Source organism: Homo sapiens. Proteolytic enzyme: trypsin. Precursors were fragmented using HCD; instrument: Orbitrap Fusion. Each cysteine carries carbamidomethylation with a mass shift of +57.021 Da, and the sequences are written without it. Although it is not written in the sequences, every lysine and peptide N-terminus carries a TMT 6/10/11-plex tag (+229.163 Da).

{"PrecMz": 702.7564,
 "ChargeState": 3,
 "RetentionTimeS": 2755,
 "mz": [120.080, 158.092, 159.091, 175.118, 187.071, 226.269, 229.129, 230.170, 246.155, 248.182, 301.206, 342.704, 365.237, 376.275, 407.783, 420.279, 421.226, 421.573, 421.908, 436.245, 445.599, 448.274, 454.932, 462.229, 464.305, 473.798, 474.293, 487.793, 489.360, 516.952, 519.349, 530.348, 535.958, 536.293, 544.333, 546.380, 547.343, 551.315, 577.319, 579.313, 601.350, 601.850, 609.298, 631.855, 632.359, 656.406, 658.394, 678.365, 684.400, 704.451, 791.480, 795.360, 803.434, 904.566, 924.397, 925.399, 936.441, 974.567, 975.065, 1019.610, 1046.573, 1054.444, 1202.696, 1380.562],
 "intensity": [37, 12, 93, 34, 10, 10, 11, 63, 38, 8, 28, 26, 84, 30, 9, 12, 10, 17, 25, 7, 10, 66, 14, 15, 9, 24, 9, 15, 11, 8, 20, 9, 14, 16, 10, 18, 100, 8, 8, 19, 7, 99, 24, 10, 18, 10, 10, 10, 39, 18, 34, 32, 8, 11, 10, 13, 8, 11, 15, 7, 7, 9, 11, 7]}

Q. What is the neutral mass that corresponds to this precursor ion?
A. 2105.247 Da, which is the difference m/z − 1.00728 multiplied by 3.

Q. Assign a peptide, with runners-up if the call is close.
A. KLNCLDISGTGLK, 0.99

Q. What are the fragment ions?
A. 601.85: b6^2; 230.17: whole tag; 791.48: y6; 376.28: y1; 704.45: y5; 546.38: y3; 487.79: b4^2; 904.57: y7; 1202.70: b6; 489.36: y2; 658.39: b7^2; 544.33: b5^2; 407.78: b3^2

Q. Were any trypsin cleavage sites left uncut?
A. The chain stayed uncut after K1, which makes 1.

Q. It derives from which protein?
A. Leucine-rich repeat-containing protein 42 (LRRC42, Q9Y546), residues 259 to 271.

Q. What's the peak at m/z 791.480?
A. The peak at m/z 791.480 belongs to y6, i.e. the last 6 residues (SGTGLK), charge 1+.